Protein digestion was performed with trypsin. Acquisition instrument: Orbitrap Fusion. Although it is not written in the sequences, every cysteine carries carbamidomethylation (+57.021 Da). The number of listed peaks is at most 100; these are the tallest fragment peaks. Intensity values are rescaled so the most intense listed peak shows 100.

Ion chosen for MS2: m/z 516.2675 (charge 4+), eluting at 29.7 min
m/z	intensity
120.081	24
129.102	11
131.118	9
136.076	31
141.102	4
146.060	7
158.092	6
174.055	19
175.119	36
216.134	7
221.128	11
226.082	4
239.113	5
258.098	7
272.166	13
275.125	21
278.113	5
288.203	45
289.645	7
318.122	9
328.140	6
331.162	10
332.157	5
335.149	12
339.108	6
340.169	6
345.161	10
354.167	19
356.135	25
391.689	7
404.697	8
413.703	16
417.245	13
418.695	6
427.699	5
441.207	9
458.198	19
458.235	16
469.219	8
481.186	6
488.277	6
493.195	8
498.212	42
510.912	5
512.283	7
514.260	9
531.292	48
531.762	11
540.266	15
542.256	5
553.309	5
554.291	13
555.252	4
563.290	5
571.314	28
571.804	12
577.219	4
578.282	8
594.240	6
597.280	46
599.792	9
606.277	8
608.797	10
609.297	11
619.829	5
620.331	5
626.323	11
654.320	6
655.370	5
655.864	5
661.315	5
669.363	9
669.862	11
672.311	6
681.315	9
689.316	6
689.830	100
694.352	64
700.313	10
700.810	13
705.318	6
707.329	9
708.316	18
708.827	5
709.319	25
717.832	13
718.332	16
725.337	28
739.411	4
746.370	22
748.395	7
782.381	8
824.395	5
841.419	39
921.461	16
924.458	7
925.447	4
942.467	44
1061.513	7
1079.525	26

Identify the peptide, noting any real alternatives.
* SKQNLIGERDPVQVYCR | confident, 99%

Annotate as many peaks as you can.
| m/z | ion |
|---|---|
| 175.119 | y_1 |
| 335.149 | y_2 |
| 498.212 | y_3 |
| 597.280 | y_4 |
| 725.337 | y_5 |
| 921.461 | y_7 |
| 661.315 | y_10(2+) |
| 689.830 | y_11(2+) |
| 746.370 | y_12(2+) |
| 216.134 | b_2 |
| 458.235 | b_4 |
| 571.314 | b_5 |
| 619.829 | b_11(2+) |
| 669.363 | b_12(2+) |
| 158.092 | y_1-NH3 |
| 318.122 | y_2-NH3 |
| 481.186 | y_3-NH3 |
| 708.316 | y_5-NH3 |
| 681.315 | y_11-NH3(2+) |
| 553.309 | b_5-H2O |
| 554.291 | b_5-NH3 |
| 458.198 | int GERD |
| 136.076 | Y immonium |
| 620.331 | b_11(2+) 13C |
| 669.862 | b_12(2+) 13C |

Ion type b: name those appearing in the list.
b2, b4, b5, b11 and b12.

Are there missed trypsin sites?
The missed-cleavage count is 2, with no cut after K2 and R9.

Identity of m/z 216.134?
That peak, m/z 216.134, is b_2: the first 2 residues (SK), charge 1+.